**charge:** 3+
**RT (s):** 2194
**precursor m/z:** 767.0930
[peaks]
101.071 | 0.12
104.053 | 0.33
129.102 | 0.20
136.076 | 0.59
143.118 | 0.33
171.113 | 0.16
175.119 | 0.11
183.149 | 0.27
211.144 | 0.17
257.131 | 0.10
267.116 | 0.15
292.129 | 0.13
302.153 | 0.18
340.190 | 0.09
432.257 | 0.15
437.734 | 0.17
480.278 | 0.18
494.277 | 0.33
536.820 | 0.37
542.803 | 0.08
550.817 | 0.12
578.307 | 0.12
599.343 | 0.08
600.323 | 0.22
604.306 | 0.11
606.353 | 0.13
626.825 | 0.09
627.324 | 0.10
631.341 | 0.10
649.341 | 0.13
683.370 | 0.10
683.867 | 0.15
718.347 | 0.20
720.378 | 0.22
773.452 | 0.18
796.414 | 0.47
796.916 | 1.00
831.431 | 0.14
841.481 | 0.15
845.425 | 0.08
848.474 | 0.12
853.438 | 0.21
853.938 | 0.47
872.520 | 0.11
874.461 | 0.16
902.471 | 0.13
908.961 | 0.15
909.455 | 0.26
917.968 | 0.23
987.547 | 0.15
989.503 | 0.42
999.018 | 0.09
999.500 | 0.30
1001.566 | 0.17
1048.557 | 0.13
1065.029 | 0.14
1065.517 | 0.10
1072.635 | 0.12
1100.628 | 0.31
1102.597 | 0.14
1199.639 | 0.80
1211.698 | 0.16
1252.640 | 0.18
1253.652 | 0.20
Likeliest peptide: MRFPKVDIIPISALNGDGISR
Estimated probability: 0.99
Modified residues: none
Molecular formula: C102H171N29O29S
Calculated mass: 2298.2518 Da
Precursor error: +2.3 ppm
Protein: GTPase Obg (obg, B2UQ30)
Protein positions: 315-335
Organism: Akkermansia muciniphila
What each peak is: 1199.639 -> y12; 989.503 -> y10; 494.277 -> b8^2+; 104.053 -> immonium M; 1100.628 -> b9; 600.323 -> y12^2+; 718.347 -> y7; 437.734 -> b7^2+; 874.461 -> b7; 432.257 -> y4; 987.547 -> b8; 831.431 -> y8; 902.471 -> y9; 1072.635 -> a9; 550.817 -> b9^2+; 604.306 -> y6; 175.119 -> y1; 599.343 -> b10^2+

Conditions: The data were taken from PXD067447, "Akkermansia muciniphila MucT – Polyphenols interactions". Sample organism: Akkermansia muciniphila ATCC BAA-835. Experimental condition: strain: MucT (ATCC BAA-835); material: cells; medium: basal medium; treatment: vehicle control; time: 21 h. Proteins were cut into peptides with trypsin. Which instrument and fragmentation? Orbitrap Exploris 480 and HCD.